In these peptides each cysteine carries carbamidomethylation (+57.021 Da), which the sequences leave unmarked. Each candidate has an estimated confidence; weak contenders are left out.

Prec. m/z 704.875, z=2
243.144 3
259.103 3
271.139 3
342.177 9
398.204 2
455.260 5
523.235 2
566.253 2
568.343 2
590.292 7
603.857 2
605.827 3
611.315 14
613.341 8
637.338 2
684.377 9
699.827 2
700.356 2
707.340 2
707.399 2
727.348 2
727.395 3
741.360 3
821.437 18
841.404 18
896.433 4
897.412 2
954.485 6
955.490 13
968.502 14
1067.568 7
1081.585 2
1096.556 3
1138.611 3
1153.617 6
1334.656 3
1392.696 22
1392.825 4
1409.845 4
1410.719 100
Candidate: AGAAAIITEPEHTK
Reliability: 0.90
PTMs: none
Monoisotopic mass: 1407.7358 Da
Matched intensity: 22%
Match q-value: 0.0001
Source protein: Protein RCC2 (Rcc2, Q8BK67)
Position in protein: 77-90
Specificity: one end was not made by the enzyme
Order not shown by the fragments: A1-A4, T8-E9, P10-K14
Fragment matches:
- 611.315: y5
- 841.404: y7 +TE
- 954.485: y8 +I
- 1067.568: y9 +I
- 1138.611: y10 +A
- 271.139: b4
- 342.177: b5 +A
- 455.260: b6 +I
- 568.343: b7 +I
- 243.144: a4

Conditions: Organism: Mus musculus. Sample details: treatment: proximity-dependent biotinylation of Lima1 interactors; extract: anti-biotin antibody enrichment of biotinylated peptides. Protein digestion was performed with trypsin. Run on timsTOF Pro. The software merged each recognised isotope cluster into one peak at charge 1.